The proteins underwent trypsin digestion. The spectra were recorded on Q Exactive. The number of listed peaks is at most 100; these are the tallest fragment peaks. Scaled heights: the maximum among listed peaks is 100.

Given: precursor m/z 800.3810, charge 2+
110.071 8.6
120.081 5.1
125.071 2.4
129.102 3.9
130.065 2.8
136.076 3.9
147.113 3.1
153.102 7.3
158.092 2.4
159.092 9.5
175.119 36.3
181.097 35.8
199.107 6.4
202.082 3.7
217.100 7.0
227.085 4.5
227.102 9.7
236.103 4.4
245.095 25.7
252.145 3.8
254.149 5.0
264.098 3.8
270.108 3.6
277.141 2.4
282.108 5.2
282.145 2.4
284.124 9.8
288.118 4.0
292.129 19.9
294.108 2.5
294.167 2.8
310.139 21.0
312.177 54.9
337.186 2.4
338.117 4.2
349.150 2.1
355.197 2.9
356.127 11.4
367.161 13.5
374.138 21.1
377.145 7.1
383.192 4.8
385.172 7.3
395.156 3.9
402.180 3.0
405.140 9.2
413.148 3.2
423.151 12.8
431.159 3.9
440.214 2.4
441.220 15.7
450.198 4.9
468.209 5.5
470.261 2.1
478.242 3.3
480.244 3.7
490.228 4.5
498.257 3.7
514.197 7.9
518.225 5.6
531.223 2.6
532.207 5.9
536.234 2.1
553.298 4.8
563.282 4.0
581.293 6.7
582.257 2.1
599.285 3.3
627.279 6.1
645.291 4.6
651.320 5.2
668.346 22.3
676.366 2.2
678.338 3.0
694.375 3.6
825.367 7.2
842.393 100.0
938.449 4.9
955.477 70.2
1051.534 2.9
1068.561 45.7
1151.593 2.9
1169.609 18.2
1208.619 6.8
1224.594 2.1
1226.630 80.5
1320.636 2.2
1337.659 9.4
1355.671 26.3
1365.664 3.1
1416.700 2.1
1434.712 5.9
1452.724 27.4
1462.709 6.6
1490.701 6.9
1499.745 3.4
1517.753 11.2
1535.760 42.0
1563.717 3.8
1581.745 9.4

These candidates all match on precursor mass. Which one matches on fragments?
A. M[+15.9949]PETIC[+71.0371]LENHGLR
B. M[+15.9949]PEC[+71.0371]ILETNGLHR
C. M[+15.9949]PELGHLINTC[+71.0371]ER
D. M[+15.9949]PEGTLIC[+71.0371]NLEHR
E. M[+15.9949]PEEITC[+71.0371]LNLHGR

It is D, M[+15.9949]PEGTLIC[+71.0371]NLEHR.

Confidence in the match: 90%
Interpreted peaks: 110.071 (immonium H), 158.092 (y1-NH3+), 175.119 (y1+), 181.097 (b2-CH4SO+), 199.107 (int(PE-CO)), 217.100 (a2+), 227.085 (b2-H2O+), 227.102 (int(PE)), 245.095 (b2+), 270.108 (int(EGT-H2O)), 284.124 (int(PEG)), 288.118 (int(EGT)), 294.167 (y2-H2O+), 310.139 (b3-CH4SO+), 312.177 (y2+), 356.127 (b3-H2O+), 367.161 (b4-CH4SO+), 374.138 (b3+), 385.172 (int(PEGT)), 402.180 (int(IC[+71.0371]N)), 413.148 (b4-H2O+), 431.159 (b4+), 441.220 (y3+), 468.209 (b5-CH4SO+), 478.242 (y7++), 498.257 (int(PEGTL)), 514.197 (b5-H2O+), 531.223 (int(C[+71.0371]NLE)), 532.207 (b5+), 581.293 (b6-CH4SO+), 627.279 (b6-H2O+), 645.291 (b6+), 651.320 (y5-NH3+), 668.346 (y5+), 678.338 (y11++), 694.375 (b7-CH4SO+), 825.367 (y6-NH3+), 842.393 (y6+), 938.449 (y7-NH3+), 955.477 (y7+), 1051.534 (y8-NH3+), 1068.561 (y8+), 1151.593 (y9-H2O+), 1169.609 (y9+), 1208.619 (y10-H2O+), 1224.594 (b11-CH4SO+), 1226.630 (y10+), 1337.659 (y11-H2O+), 1355.671 (y11+), 1434.712 (y12-H2O+), 1452.724 (y12+)